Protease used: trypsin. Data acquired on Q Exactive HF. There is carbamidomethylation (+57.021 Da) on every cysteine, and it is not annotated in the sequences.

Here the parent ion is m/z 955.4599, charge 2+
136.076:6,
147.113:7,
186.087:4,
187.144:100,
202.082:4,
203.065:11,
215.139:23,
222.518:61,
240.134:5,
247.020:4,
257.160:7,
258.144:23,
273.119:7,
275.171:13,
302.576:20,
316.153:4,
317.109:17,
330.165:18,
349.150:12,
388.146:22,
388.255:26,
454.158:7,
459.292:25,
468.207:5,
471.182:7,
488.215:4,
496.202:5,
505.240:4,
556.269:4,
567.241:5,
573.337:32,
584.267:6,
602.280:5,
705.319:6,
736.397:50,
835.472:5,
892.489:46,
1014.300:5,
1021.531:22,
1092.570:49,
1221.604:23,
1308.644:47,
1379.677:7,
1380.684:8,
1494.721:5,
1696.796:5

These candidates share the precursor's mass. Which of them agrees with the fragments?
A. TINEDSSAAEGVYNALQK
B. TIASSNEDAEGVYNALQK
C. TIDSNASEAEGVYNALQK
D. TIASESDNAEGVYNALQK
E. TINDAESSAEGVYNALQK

C: TIDSNASEAEGVYNALQK. The b and y ion matches total 11 for A, 11 for B, 16 for C, 11 for D and 11 for E.

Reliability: very strong
Annotated peaks: 187.144 -> a2; 736.397 -> y6; 1092.570 -> y10; 1308.644 -> y12; 892.489 -> y8; 573.337 -> y5; 388.255 -> y3; 459.292 -> y4; 215.139 -> b2; 1221.604 -> y11; 258.144 -> y2-NH3; 388.146 -> int. DSNA; 1021.531 -> y9; 330.165 -> b3; 317.109 -> int. DSN; 275.171 -> y2; 349.150 -> int. YNA; 203.065 -> int. DS; 1380.684 -> y13 M+1; 1379.677 -> y13; 147.113 -> y1; 257.160 -> y2-H2O; 273.119 -> int. SNA; 136.076 -> imm. Y; 584.267 -> b6-H2O; 602.280 -> b6; 835.472 -> y7; 202.082 -> int. SN; 186.087 -> int. NA